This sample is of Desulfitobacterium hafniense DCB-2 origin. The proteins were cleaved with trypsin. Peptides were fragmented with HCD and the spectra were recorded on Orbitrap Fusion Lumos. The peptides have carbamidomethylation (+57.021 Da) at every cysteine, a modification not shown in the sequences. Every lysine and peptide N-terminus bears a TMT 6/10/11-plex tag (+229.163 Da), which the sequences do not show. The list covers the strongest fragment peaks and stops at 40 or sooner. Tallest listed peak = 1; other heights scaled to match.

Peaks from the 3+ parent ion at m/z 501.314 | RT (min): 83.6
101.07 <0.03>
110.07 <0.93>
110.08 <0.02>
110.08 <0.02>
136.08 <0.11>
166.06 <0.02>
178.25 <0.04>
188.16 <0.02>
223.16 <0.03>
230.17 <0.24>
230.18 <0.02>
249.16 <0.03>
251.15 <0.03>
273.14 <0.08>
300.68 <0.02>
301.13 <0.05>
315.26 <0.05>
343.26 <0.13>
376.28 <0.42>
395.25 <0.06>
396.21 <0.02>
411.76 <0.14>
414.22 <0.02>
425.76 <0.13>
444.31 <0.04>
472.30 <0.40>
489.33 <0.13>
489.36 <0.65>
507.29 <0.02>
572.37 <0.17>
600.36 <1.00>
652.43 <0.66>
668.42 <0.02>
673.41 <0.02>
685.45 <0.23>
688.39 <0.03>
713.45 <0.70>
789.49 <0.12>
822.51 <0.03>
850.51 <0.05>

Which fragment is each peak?
600.36 -> b3+; 110.07 -> immonium H; 713.45 -> b4+; 652.43 -> y3+; 489.36 -> y2+; 376.28 -> y1+; 472.30 -> b2+; 230.17 -> intact tag; 685.45 -> a4+; 572.37 -> a3+; 425.76 -> b5++; 343.26 -> b1+; 789.49 -> y4+; 136.08 -> immonium Y; 273.14 -> int. HY-CO; 395.25 -> y4++; 850.51 -> b5+; 315.26 -> a1+; 301.13 -> int. HY; 444.31 -> a2+; 223.16 -> int. LH-CO; 101.07 -> immonium Q; 251.15 -> int. LH; 822.51 -> a5+; 507.29 -> b6++; 414.22 -> int. LHY

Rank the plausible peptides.
* LEQLHYLK [almost certain, 99%]

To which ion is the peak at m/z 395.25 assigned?
The peak at m/z 395.25 belongs to y4++, i.e. the last 4 residues (HYLK), charge 2+.